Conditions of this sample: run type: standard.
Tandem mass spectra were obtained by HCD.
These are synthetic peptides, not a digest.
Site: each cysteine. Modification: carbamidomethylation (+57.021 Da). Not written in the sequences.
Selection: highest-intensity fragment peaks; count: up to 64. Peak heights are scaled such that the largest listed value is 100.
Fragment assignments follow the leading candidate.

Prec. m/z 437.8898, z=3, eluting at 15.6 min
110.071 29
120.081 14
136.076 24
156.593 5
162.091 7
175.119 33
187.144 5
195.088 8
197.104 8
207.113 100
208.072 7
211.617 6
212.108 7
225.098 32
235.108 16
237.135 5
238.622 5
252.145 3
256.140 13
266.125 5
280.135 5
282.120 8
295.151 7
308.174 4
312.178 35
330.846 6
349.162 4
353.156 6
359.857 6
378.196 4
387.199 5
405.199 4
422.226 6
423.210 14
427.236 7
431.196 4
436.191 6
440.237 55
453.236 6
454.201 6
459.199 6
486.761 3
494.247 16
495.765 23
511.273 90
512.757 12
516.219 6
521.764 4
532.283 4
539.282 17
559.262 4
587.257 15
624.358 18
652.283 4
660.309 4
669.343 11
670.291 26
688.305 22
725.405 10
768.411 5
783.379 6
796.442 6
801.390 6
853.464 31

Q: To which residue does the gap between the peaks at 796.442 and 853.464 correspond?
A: Difference 57.022, in line with glycine (G) (residue mass 57.021).

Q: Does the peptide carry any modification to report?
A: No, none.

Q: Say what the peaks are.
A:
ion	m/z
y1	175.119
y2	312.178
y2²⁺	156.593
y3	440.237
y4	511.273
y4²⁺	256.140
y5	624.358
y6	725.405
y7	796.442
y8	853.464
y8²⁺	427.236
y9²⁺	495.765
y9³⁺	330.846
y10²⁺	539.282
y10³⁺	359.857
b2	235.108
b4	459.199
b5	516.219
b6	587.257
b7	688.305
b8	801.390
y2-NH3	295.151
y3-H2O	422.226
y3-NH3	423.210
y3-NH3²⁺	212.108
y4-NH3	494.247
y9-H2O²⁺	486.761
b7-H2O	670.291
b8-H2O	783.379
a2	207.113
a6	559.262
a7	660.309
internal HG	195.088
internal SH-CO	197.104
internal SH	225.098
internal QH	266.125
internal SHG	282.120
internal SHGA	353.156
Imm-H	110.071
Imm-F	120.081

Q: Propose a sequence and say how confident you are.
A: SFSHGATLAQHR
Probability correct: 0.99